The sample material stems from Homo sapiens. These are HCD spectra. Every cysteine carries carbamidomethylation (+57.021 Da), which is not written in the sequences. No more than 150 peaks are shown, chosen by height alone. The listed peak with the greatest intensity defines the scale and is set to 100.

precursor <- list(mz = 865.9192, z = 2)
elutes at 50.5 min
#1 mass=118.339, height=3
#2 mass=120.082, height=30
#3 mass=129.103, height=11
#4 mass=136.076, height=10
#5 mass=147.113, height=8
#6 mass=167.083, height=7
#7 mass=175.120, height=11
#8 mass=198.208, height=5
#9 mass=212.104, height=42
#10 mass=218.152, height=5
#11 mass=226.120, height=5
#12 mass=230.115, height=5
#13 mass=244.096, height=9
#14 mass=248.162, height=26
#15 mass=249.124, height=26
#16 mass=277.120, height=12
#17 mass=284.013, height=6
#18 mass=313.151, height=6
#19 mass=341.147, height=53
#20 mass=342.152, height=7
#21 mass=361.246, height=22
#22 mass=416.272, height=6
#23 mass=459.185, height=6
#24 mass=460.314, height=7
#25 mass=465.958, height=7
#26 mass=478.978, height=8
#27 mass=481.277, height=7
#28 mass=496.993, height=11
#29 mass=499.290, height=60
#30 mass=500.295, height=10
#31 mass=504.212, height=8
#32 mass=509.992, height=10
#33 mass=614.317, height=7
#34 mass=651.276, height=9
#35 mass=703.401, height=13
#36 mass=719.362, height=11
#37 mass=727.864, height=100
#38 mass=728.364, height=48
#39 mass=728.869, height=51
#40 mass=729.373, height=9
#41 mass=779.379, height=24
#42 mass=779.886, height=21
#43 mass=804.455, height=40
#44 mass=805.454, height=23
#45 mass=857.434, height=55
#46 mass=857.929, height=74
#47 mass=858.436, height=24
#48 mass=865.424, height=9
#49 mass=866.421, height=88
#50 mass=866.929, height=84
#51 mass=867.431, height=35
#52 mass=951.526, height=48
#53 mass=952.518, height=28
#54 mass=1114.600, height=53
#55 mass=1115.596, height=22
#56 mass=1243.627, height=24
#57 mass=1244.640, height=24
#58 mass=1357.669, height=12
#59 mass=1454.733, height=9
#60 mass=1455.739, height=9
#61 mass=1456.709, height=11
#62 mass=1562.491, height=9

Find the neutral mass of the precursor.
M = (m/z − 1.00728) × 2 = 1729.824 Da.

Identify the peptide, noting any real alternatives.
FEPNEYFTNEVLTK
Certainty: 0.99

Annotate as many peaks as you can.
727.86 is y12^2, 1114.60 is y9, 341.15 is int(EPN), 728.87 is y12^2 M+2, 951.53 is y8, 728.36 is y12^2 M+1, 212.10 is int(PN), 804.46 is y7, 120.08 is Imm-F, 249.12 is a2, 248.16 is y2, 1243.63 is y10, 1244.64 is y10 M+1, 805.45 is y7 M+1, 361.25 is y3, 1115.60 is y9 M+1, 703.40 is y6, 277.12 is b2, 1357.67 is y11, 129.10 is y1-18, 719.36 is y12-17^2, 136.08 is Imm-Y, 729.37 is y12^2 M+3, 1455.74 is y12 M+1, 244.10 is int(NE), 1454.73 is y12, 504.21 is int(PNEY), 147.11 is y1, 460.31 is y4, 342.15 is int(EPN) M+1

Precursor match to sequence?
A theoretical m/z of 865.9172 puts the error at +2.3 ppm.

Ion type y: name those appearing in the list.
y1, y2, y3, y4, y6, y7, y8, y9, y10, y11 and y12.

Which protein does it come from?
Nucleosome assembly protein 1-like 1 (NAP1L1, P55209), residues 218 to 231.